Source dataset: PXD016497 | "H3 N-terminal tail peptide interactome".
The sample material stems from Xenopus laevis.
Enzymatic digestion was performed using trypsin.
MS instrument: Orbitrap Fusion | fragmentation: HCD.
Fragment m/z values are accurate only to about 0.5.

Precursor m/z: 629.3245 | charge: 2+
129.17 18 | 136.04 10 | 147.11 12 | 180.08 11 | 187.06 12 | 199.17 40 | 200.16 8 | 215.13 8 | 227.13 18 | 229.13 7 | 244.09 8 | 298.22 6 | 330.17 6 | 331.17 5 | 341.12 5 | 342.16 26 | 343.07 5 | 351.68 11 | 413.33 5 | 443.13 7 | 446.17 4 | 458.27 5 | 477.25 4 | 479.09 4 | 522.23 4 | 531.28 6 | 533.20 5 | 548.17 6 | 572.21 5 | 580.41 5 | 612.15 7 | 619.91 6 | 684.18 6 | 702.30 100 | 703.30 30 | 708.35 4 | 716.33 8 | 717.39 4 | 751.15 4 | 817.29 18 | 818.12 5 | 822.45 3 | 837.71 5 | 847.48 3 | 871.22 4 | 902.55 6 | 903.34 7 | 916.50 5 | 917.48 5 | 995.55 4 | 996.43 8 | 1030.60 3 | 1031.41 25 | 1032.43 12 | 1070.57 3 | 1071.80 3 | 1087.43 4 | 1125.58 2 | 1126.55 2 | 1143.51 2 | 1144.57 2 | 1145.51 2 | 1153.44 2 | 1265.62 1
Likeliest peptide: LLDVDPGASTNR
Probability correct: 99%
Modified residues: none | Elemental formula: C52H88N16O20 | Calculated monoisotopic mass: 1256.6361 Da | Intensity explained: 54% | Protein's organism: Xenopus laevis | Precursor neutral mass: 1256.634 Da | Order not shown by the fragments: P6-G7, S9-R12
Peaks accounted for:
- a2, 199.17
- b2, 227.13
- b3, 342.16
- y7^2+, 351.68
- a4, 413.33
- y4, 477.25
- y5-NH3, 531.28
- y5, 548.17
- y7, 702.30
- y7 13C, 703.30
- y8, 817.29
- y8 13C, 818.12
- y9, 916.50
- y10, 1031.41
- y10 13C, 1032.43
- y11-H2O, 1126.55
- y11, 1144.57